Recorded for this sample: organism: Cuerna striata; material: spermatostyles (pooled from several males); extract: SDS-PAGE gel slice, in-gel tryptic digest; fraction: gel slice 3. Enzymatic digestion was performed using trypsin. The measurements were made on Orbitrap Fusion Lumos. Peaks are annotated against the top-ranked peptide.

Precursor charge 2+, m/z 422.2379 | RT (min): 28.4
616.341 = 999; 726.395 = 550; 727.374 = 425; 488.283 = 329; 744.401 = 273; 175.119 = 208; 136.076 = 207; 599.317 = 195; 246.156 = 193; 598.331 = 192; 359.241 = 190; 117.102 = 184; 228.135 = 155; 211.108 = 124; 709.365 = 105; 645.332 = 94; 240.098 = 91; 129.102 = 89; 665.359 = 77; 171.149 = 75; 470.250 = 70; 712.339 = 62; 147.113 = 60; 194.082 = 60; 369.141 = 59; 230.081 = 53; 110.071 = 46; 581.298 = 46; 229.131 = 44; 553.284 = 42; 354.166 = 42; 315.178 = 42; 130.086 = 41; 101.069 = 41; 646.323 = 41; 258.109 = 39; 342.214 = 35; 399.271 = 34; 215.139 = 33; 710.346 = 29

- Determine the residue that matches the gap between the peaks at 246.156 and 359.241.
  The spacing comes out at 113.085. That corresponds to leucine or isoleucine (L/I), residue mass 113.084.

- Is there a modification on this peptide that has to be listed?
  No modification to report.

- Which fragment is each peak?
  {"y1 +R": 175.12, "y2 +A": 246.16, "y3 +L": 359.24, "y4 +E": 488.28, "y5 +Q": 616.34, "y6 +Q": 744.40, "b2 +VQ": 228.14, "y2-NH3": 229.13, "y3-NH3": 342.21, "y5-NH3": 599.32, "y6-H2O": 726.40, "y6-NH3": 727.37, "b2-NH3": 211.11, "b5-NH3": 581.30, "int QE-H2O": 240.10, "int QE": 258.11}

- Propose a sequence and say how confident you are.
  VQQELAR
Conf.: high
Runners-up: nothing close

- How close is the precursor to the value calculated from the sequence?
  Error in ppm: +0.3 (calculated m/z 422.2378).

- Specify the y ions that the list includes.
  y1, y2, y3, y4, y5 and y6.

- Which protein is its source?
  NADH dehydrogenase [ubiquinone] 1 beta subcomplex subunit 3 (g.4466, A0A1B6GHE9, Cuerna arida), residues 30 to 36.

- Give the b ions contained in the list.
  b2.